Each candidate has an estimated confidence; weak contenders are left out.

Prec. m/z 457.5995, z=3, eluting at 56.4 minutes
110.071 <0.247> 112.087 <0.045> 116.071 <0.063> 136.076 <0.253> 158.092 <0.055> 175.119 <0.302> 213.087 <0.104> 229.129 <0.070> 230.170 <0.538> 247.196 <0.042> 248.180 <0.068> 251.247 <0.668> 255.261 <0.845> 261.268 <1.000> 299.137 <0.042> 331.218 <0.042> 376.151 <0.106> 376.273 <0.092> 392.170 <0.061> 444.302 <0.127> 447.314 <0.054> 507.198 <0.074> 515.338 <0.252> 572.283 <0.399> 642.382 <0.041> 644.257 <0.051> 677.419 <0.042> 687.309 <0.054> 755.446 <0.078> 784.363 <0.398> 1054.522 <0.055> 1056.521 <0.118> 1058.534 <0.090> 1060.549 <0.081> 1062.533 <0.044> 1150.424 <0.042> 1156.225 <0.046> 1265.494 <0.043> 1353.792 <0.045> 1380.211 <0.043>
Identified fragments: 112.09 is imm. R-17; 136.08 is imm. Y; 158.09 is y1-17; 175.12 is y1; 229.13 is y2-17; 230.17 is cleaved tag; 376.15 is internal-PDY; 572.28 is y4; 687.31 is y5; 784.36 is y6
Interpretation: [+229.1629]-K[+229.1629]PDYYAR - confident
Formula: C58[13C]8H101N13[15N]2O16
Monoisotopic mass: 1369.7760 Da
Bond coverage: 4 of 6
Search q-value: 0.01

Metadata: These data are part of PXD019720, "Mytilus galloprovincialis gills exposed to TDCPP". In terms of species, the sample is from Mytilus galloprovincialis. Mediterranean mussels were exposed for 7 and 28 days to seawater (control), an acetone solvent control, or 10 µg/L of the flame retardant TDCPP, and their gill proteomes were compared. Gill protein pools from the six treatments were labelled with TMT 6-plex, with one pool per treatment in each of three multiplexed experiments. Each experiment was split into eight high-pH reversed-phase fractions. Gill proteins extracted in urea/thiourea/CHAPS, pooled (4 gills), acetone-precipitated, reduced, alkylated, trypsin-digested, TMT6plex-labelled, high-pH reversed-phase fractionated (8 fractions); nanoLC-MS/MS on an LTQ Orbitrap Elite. Sample conditions: run type: fraction series; material: gills; mixed conditions: control, solvent control (acetone) and TDCPP 10 µg/L at 7 and 28 days; extract: high pH reversed-phase peptide fraction; fraction: fraction 5. Protease for the digest: trypsin. Tandem mass spectra were obtained on LTQ Orbitrap Elite.